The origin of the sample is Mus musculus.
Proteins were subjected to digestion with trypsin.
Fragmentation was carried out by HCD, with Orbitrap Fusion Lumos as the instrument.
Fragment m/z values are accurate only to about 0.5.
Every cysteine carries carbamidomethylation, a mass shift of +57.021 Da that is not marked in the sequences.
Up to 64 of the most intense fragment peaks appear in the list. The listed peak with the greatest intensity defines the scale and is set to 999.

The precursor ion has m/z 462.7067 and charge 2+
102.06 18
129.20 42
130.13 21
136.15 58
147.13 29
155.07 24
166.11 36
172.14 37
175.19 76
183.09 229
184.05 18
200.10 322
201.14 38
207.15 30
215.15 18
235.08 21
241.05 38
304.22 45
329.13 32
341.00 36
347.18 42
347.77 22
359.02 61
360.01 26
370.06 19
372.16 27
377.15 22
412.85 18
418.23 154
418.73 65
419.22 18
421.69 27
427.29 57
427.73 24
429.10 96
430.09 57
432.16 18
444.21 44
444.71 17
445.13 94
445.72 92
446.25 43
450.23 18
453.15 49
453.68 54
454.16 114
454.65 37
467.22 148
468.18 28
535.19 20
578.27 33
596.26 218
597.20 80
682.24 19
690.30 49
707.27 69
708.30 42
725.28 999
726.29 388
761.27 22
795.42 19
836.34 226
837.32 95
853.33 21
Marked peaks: 175.19 = y1; 304.22 = y2; 467.22 = y3; 596.26 = y4; 725.28 = y5; 853.33 = y6; 427.29 = y6(2+); 200.10 = b2; 329.13 = b3; 578.27 = y4-H2O; 707.27 = y5-H2O; 836.34 = y6-NH3; 418.23 = y6-H2O(2+); 183.09 = b2-NH3; 172.14 = a2; 453.68 = prec-H2O(2+); 136.15 = Y immonium; 468.18 = y3 iso1; 597.20 = y4 iso1; 726.29 = y5 iso1; 837.32 = y6-NH3 iso1
Match: AQEEYER [almost certain, 99%]
Molecular formula: C38H57N11O16; Calculated monoisotopic mass: 923.3985 Da; Precursor mass error: +0.4 ppm; Backbone bonds with an ion: 6 of 6; Neutral mass: 923.399 Da; Order not shown by the fragments: none